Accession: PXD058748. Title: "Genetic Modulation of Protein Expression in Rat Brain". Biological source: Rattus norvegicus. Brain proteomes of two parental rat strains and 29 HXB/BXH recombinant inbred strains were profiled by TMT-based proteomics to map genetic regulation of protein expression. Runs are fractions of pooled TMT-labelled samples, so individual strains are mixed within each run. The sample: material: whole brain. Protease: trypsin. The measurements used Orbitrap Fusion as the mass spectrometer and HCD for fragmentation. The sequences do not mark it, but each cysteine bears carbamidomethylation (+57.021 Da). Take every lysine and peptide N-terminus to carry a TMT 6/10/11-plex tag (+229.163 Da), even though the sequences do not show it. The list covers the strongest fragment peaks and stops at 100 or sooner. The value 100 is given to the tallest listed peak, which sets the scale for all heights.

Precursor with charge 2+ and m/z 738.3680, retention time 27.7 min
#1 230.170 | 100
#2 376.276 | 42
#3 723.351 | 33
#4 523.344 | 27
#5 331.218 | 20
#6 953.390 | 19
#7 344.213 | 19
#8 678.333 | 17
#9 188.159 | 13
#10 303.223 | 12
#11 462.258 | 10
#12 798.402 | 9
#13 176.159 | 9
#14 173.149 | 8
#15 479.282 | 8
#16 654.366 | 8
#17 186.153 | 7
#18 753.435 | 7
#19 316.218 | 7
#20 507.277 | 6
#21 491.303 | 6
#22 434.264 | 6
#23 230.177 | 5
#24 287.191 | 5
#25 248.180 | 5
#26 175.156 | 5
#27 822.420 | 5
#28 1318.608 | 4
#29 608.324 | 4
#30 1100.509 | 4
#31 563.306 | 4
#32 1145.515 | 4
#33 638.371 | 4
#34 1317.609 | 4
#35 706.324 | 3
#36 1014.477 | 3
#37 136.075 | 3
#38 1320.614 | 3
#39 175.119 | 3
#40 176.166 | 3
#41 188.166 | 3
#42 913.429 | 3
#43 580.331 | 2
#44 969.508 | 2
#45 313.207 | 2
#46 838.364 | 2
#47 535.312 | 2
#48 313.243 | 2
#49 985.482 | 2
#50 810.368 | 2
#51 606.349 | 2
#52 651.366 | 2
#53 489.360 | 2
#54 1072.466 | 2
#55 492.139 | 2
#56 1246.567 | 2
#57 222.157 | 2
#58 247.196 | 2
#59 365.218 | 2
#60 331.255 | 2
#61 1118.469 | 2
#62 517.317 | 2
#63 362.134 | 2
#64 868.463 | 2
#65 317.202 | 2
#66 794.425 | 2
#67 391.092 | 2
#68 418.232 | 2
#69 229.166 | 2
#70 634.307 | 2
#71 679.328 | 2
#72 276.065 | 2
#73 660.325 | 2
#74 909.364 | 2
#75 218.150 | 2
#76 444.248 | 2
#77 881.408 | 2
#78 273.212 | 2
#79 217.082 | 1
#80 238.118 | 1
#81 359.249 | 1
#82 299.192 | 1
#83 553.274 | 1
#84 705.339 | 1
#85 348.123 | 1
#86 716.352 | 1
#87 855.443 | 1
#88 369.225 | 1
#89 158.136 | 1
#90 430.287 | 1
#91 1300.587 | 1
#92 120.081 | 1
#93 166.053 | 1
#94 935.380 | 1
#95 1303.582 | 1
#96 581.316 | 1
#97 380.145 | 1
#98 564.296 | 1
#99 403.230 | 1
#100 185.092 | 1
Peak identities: 376.276 y1; 523.344 y2; 638.371 y3; 798.402 y4; 913.429 y5; 1014.477 y6; 1145.515 y7; 331.218 b1; 462.258 b2; 563.306 b3; 678.333 b4; 838.364 b5; 953.390 b6; 359.249 y1-NH3; 444.248 b2-H2O; 660.325 b4-H2O; 935.380 b6-H2O; 303.223 a1; 434.264 a2; 535.312 a3; 810.368 a5; 348.123 int MTD; 391.092 int DCD; 492.139 int TDCD; 120.081 immonium F; 230.170 intact tag
Ranking:
* TMTDCDFK, high
PTMs: only the fixed ones
Molecular formula: C57[13C]8H104N12[15N]2O20S2
Share of listed intensity explained: 53%
Bonds covered: 7 of 7
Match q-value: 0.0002
Order not shown by the fragments: none
Further peaks fit a co-eluting peptide: NYTDVYDK (2+), giving 491.303 y2; 507.277 b2; 608.324 b3; 654.366 y3; 723.351 b4; 753.435 y4; 822.420 b5; 868.463 y5; 969.508 y6; 985.482 b6; 1100.509 b7